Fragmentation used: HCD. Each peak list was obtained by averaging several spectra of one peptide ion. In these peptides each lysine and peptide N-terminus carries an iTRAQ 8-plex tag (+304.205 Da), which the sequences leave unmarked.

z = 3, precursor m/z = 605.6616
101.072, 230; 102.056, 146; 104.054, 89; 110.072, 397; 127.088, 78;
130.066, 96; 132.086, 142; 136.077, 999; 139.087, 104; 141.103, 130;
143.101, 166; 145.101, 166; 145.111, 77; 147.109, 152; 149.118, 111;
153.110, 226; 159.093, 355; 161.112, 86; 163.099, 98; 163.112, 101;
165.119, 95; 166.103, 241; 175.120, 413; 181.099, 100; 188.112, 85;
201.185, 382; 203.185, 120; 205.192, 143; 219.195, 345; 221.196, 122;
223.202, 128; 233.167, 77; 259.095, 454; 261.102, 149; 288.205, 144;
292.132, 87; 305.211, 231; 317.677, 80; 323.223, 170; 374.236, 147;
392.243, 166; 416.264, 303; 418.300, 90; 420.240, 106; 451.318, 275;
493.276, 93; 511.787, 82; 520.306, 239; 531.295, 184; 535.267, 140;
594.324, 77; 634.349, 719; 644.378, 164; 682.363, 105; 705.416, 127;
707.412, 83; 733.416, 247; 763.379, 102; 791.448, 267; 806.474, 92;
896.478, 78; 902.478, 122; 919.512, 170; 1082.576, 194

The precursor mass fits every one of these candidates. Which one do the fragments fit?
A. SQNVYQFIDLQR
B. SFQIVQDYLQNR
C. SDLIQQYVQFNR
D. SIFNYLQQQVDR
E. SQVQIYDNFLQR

SQNVYQFIDLQR (A). b and y ions matched to peaks: 12 for A, 2 for B, 4 for C, 2 for D and 4 for E.

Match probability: 0.99
Identified fragments: y1 = 175.120; y3 = 416.264; y4 = 531.295; y5 = 644.378; y6 = 791.448; y7 = 919.512; y8 = 1082.576; b1 = 392.243; b2 = 520.306; b3 = 634.349; b4 = 733.416; b5 = 896.478; y7-NH3 = 902.478; a4 = 705.416; Q immonium = 101.072; Y immonium = 136.077; tag ion = 305.211